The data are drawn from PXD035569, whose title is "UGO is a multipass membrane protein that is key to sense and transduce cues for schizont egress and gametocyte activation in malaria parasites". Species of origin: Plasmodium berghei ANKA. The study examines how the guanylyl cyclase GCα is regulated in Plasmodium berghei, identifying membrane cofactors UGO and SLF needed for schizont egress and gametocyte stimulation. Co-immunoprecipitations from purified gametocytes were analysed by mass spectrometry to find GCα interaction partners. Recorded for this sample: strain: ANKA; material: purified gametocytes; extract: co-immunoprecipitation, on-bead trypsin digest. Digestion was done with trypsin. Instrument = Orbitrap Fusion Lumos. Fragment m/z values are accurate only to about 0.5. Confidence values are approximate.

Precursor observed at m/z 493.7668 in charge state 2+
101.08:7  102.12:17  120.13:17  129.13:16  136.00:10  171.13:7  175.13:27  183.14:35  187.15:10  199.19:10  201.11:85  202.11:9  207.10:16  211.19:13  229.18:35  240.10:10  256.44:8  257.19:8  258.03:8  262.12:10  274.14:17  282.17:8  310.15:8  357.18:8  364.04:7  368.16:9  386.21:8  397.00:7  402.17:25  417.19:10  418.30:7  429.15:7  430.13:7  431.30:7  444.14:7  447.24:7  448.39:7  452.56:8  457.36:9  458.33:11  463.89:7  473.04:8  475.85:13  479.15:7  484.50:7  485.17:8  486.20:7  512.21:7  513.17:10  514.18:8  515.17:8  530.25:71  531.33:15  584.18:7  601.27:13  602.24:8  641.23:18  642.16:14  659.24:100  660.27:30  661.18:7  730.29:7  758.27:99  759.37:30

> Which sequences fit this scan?
#1 EVVEQQVR | 99%

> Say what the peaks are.
y5+ 659.24
y6+ 758.27
a2+ 201.11
y4+ 530.25
b2+ 229.18
y6+ M+1 759.37
y5+ M+1 660.27
y1+ 175.13
y3+ 402.17
a1+ 102.12
y2+ 274.14
y4+ M+1 531.33
b2-H2O+ 211.19
b4+ 457.36
b3-H2O+ 310.15
y4-H2O+ 512.21

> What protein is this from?
Uncharacterized protein (PBANKA_1459100, A0A509ARI0), residues 312 to 319.